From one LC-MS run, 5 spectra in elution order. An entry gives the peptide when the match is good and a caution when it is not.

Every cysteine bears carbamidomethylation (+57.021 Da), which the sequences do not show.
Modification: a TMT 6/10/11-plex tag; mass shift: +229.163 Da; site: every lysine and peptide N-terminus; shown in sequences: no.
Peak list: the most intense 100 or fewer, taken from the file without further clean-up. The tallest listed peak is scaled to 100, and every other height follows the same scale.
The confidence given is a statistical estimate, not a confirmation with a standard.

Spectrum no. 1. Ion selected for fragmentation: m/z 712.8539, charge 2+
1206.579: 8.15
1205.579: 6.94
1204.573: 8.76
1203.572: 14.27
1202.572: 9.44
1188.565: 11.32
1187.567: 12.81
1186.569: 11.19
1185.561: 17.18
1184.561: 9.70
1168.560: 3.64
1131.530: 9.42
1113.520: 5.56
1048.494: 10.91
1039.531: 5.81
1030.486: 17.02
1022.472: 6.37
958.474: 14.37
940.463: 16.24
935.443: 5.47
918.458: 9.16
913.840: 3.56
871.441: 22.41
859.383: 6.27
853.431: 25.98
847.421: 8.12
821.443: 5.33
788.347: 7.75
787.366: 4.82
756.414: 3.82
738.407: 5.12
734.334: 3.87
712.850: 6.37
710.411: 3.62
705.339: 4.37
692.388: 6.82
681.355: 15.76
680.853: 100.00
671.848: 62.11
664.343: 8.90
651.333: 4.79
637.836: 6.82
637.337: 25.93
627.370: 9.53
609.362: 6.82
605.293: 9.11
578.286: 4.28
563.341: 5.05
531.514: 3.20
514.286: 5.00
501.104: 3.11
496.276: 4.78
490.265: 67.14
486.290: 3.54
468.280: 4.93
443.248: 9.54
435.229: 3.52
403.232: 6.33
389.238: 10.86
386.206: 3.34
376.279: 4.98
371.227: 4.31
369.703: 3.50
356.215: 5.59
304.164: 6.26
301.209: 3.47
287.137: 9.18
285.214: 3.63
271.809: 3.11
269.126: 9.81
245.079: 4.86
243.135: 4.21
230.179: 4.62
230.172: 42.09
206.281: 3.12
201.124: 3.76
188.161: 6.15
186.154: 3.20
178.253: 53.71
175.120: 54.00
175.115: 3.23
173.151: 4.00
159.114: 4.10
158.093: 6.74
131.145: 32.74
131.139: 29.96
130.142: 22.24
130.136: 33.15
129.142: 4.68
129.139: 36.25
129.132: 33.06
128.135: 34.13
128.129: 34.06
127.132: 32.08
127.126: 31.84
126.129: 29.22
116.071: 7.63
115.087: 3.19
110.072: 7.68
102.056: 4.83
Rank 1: M[Dioxidation]NALEDSVER
Estimated probability: 0.90
Formula: C54[13C]4H98N15[15N]O23S
Mass error: +8.2 ppm
Intensity explained: 45%
Bonds covered: 8 of 9
Protein: ATP-dependent zinc metalloprotease FtsH (ftsH, B8FZD0)
Peak assignments: y1 (175.120) | y2 (304.164) | y3 (403.232) | y4 (490.265) | y5 (605.293) | y6 (734.334) | y7 (847.421) | y8 (918.458) | b3 (578.286) | b6 (935.443) | b7 (1022.472) | y1-NH3 (158.093) | y2-NH3 (287.137) | y3-NH3 (386.206) | p²⁺ (712.850) | Imm-E (102.056) | intact tag (230.172) | tag reporter (126.129) | tag reporter (127.126) | tag reporter (127.132) | tag reporter (128.129) | tag reporter (128.135) | tag reporter (129.132) | tag reporter (129.139) | tag reporter (129.142) | tag reporter (130.136) | tag reporter (130.142) | tag reporter (131.139) | tag reporter (131.145)

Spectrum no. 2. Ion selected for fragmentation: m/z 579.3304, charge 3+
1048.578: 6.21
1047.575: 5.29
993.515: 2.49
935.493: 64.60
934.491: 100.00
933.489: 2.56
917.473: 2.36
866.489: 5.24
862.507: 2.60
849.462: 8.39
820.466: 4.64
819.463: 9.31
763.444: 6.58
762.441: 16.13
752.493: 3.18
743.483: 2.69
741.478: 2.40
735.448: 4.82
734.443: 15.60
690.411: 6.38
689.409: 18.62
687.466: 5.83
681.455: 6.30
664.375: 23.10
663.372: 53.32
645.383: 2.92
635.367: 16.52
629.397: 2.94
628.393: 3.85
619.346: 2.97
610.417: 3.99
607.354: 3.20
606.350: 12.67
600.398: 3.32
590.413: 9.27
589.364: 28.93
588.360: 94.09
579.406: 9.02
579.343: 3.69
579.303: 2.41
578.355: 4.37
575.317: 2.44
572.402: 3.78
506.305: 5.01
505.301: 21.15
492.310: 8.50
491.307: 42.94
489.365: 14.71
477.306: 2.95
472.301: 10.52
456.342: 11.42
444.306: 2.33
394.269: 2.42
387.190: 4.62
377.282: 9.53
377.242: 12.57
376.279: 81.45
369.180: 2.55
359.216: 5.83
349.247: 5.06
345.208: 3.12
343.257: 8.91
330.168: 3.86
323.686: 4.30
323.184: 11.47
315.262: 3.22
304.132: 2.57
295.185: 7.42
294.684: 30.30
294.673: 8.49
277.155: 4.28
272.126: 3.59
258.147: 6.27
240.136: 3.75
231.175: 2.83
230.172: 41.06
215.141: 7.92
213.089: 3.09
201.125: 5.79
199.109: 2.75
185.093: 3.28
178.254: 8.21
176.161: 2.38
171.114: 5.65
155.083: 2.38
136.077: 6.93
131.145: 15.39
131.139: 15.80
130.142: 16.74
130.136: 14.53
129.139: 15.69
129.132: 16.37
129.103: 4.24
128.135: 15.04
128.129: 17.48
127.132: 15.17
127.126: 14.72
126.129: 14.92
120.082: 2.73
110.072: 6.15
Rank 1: FQTGVGDITPDK
Estimated probability: 0.99
Formula: C72[13C]8H128N16[15N]2O24
Mass error: +7.8 ppm
Intensity explained: 80%
Bonds covered: 11 of 11
Protein: Putative cell wall binding repeat 2-containing protein (Dhaf_4483, B8FWI6)
Cleavage: one end was not made by the enzyme
Peak assignments: y1 (376.279) | y2 (491.307) | y3 (588.360) | y3²⁺ (294.684) | y4 (689.409) | y4²⁺ (345.208) | b1 (377.242) | b2 (505.301) | b3 (606.350) | b4 (663.372) | b5 (762.441) | b6 (819.463) | b7 (934.491) | b8 (1047.575) | a1 (349.247) | a2 (477.306) | a5 (734.443) | int(TP-CO) (171.114) | int(PD-CO) (185.093) | int(TP) (199.109) | int(PD) (213.089) | int(IT) (215.141) | int(TGV-H2O) (240.136) | int(TGV) (258.147) | int(VGD) (272.126) | int(DIT) (330.168) | int(GDIT) (387.190) | Imm-F (120.082) | intact tag (230.172) | tag reporter (126.129) | tag reporter (127.126) | tag reporter (127.132) | tag reporter (128.129) | tag reporter (128.135) | tag reporter (129.132) | tag reporter (129.139) | tag reporter (130.136) | tag reporter (130.142) | tag reporter (131.139) | tag reporter (131.145) | intact tag isotope (231.175) | y3²⁺ isotope (295.185) | y1 isotope (377.282) | y2 isotope (492.310) | b2 isotope (506.305) | y3 isotope (589.364) | b3 isotope (607.354) | b4 isotope (664.375) | y4 isotope (690.411) | a5 isotope (735.448) | b5 isotope (763.444) | b6 isotope (820.466) | b7 isotope (935.493) | b8 isotope (1048.578)

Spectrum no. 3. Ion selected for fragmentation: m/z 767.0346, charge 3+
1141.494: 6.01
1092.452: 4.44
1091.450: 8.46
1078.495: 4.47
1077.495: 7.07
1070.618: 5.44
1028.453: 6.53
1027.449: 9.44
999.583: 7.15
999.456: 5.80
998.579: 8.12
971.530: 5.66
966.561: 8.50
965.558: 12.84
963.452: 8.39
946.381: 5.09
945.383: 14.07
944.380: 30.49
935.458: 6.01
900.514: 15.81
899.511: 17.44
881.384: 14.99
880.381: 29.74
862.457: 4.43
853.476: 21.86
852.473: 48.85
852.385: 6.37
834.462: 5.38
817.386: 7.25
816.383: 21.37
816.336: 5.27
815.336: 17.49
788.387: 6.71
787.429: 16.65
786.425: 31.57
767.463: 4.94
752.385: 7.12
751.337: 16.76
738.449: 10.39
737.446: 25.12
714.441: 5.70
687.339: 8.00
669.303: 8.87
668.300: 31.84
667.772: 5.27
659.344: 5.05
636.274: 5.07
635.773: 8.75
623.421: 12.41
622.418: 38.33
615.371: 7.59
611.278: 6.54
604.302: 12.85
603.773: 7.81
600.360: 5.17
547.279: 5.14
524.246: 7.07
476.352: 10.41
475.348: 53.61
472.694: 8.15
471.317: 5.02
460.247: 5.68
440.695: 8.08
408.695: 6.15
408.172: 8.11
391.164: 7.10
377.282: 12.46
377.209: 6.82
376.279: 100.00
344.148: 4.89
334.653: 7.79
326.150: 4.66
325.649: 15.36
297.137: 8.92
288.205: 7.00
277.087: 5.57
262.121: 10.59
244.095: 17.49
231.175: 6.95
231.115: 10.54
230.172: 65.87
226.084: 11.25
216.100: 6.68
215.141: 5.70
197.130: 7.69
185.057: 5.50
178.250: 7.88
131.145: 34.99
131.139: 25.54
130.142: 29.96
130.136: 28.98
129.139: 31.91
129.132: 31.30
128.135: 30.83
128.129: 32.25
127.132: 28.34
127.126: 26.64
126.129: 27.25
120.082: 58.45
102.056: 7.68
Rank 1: M[Dioxidation]MSGM[Oxidation]EFNEIDDFVK
Estimated probability: 0.55
Alternatives: MM[Dioxidation]SGM[Oxidation]EFNEIDDFVK (0.35)
Protein: CheC domain protein (Dhaf_2263, B8FST3)
Peak assignments (top candidate): y1 (376.279) | y2 (475.348) | y3 (622.418) | y4 (737.446) | y5 (852.473) | y6 (965.558) | b2 (524.246) | b3 (611.278) | b4 (668.300) | b5 (815.336) | b6 (944.380) | b7 (1091.450) | y5-H2O (834.462) | b5-CH4SO (751.337) | b6-CH4SO (880.381) | b7-CH4SO (1027.449) | b8-CH4SO (1141.494) | int(NE-CO) (216.100) | int(NE-H2O) (226.084) | int(NE) (244.095) | int(FN) (262.121) | int(M[Oxidation]E) (277.087) | int(IDD) (344.148) | int(EFN) (391.164) | Imm-E (102.056) | Imm-F (120.082) | intact tag (230.172) | tag reporter (126.129) | tag reporter (127.126) | tag reporter (127.132) | tag reporter (128.129) | tag reporter (128.135) | tag reporter (129.132) | tag reporter (129.139) | tag reporter (130.136) | tag reporter (130.142) | tag reporter (131.139) | tag reporter (131.145) | intact tag isotope (231.175) | y1 isotope (377.282) | y2 isotope (476.352) | y3 isotope (623.421) | b4 isotope (669.303) | y4 isotope (738.449) | b5 isotope (816.336) | y5 isotope (853.476) | b6-CH4SO isotope (881.384) | b6 isotope (945.383) | b6 2nd isotope (946.381) | y6 isotope (966.561) | b7-CH4SO isotope (1028.453) | b7 isotope (1092.452)

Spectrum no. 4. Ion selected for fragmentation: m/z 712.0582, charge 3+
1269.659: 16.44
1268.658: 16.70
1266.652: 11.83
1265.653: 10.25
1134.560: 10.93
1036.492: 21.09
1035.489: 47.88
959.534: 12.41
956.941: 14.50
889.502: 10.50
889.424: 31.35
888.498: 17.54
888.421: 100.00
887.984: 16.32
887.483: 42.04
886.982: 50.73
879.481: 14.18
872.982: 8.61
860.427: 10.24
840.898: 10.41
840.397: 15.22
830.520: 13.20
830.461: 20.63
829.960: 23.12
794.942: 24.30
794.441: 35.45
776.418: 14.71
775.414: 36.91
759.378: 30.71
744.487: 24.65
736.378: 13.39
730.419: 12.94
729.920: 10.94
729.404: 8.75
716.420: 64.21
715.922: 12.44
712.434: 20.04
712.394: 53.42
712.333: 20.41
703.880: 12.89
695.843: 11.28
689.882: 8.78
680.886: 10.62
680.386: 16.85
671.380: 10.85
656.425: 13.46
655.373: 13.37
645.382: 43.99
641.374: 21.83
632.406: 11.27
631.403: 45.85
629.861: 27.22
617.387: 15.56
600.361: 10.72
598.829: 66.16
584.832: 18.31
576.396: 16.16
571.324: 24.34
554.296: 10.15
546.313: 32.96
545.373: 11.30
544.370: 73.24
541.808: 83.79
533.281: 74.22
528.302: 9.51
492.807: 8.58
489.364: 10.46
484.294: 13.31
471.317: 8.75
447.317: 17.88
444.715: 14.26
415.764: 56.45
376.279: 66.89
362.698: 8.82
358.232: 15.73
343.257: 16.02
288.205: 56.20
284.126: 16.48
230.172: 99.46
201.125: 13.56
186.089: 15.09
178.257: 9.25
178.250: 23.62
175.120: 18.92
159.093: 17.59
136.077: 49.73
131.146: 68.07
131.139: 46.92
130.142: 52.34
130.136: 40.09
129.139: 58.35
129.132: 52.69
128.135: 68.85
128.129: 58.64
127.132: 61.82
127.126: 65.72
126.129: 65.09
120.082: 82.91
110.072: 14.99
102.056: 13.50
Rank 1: STDPEEFVANALSPAK
Estimated probability: 0.99
Formula: C89[13C]8H154N20[15N]2O31
Mass error: +7.9 ppm
Intensity explained: 48%
Bonds covered: 10 of 15
Protein: Transcription termination/antitermination protein NusA (nusA, B8FR09)
Cleavage: one end was not made by the enzyme
Peak assignments: y1 (376.279) | y2 (447.317) | y3 (544.370) | y4 (631.403) | y5 (744.487) | b3 (533.281) | b5 (759.378) | b6 (888.421) | b7 (1035.489) | b8 (1134.560) | a6 (860.427) | Imm-E (102.056) | Imm-F (120.082) | intact tag (230.172) | tag reporter (126.129) | tag reporter (127.126) | tag reporter (127.132) | tag reporter (128.129) | tag reporter (128.135) | tag reporter (129.132) | tag reporter (129.139) | tag reporter (130.136) | tag reporter (130.142) | tag reporter (131.139) | tag reporter (131.146) | y3 isotope (545.373) | y4 isotope (632.406) | b6 isotope (889.424) | b7 isotope (1036.492)

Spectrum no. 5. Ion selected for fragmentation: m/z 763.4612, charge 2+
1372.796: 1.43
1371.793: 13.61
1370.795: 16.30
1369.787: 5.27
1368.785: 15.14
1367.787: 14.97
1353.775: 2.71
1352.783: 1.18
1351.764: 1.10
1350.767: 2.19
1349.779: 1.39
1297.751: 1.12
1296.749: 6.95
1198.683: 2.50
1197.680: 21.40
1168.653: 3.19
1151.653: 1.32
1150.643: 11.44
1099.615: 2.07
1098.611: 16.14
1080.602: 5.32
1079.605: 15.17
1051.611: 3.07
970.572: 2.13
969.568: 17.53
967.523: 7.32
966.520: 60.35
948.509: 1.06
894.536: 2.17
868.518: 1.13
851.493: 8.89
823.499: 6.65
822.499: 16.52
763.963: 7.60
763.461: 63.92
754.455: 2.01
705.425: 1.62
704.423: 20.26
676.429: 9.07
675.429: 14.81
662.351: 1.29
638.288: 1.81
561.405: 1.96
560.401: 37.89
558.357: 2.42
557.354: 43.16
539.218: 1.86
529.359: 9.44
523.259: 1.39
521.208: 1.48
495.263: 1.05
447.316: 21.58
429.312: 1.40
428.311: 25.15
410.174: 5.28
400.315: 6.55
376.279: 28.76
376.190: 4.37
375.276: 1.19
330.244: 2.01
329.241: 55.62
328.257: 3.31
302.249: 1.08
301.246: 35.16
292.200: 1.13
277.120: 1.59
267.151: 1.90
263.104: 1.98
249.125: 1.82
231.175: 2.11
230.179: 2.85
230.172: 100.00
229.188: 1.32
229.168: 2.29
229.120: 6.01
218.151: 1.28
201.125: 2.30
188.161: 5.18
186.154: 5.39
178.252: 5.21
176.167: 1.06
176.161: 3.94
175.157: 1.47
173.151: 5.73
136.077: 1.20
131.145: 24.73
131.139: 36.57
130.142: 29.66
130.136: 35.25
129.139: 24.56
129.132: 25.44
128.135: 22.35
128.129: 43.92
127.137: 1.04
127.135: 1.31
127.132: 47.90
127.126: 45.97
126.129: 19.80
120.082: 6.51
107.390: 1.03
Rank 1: VVEFFDLAK
Estimated probability: 0.99
Formula: C68[13C]8H118N12[15N]2O18
Mass error: +7.9 ppm
Intensity explained: 88%
Bonds covered: 8 of 8
Protein: Major membrane immunogen, membrane-anchored lipoprotein (Dhaf_1503, B8FP30)
Cleavage: one end was not made by the enzyme
Peak assignments: y1 (376.279) | y2 (447.316) | y3 (560.401) | y4 (675.429) | y5 (822.499) | y6 (969.568) | y7 (1098.611) | y8 (1197.680) | b1 (329.241) | b2 (428.311) | b3 (557.354) | b4 (704.423) | b5 (851.493) | b6 (966.520) | b7 (1079.605) | b8 (1150.643) | b6-H2O (948.509) | a1 (301.246) | a2 (400.315) | a3 (529.359) | a4 (676.429) | a5 (823.499) | a7 (1051.611) | p-H2O²⁺ (754.455) | p²⁺ (763.461) | int(VE-CO) (201.125) | int(VE) (229.120) | int(EF-CO) (249.125) | int(FD) (263.104) | int(EF) (277.120) | int(VEF) (376.190) | int(FFD) (410.174) | int(VEFF) (523.259) | int(EFFD) (539.218) | Imm-F (120.082) | intact tag (230.172) | tag reporter (126.129) | tag reporter (127.126) | tag reporter (127.132) | tag reporter (127.135) | tag reporter (127.137) | tag reporter (128.129) | tag reporter (128.135) | tag reporter (129.132) | tag reporter (129.139) | tag reporter (130.136) | tag reporter (130.142) | tag reporter (131.139) | tag reporter (131.145) | intact tag isotope (231.175) | a1 isotope (302.249) | b1 isotope (330.244) | b2 isotope (429.312) | b3 isotope (558.357) | y3 isotope (561.405) | b4 isotope (705.425) | p²⁺ isotope (763.963) | b6 isotope (967.523) | y6 isotope (970.572) | b7 isotope (1080.602) | y7 isotope (1099.615) | b8 isotope (1151.653) | y8 isotope (1198.683)

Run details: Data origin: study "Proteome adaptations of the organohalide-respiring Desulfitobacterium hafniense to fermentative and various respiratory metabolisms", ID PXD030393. Species of origin: Desulfitobacterium hafniense DCB-2. Sample details: strain: DCB-2; material: cells; extract: OFF-Gel peptide fraction; fraction: 01. The peptides result from digestion with trypsin. Setup: Orbitrap Fusion Lumos, HCD.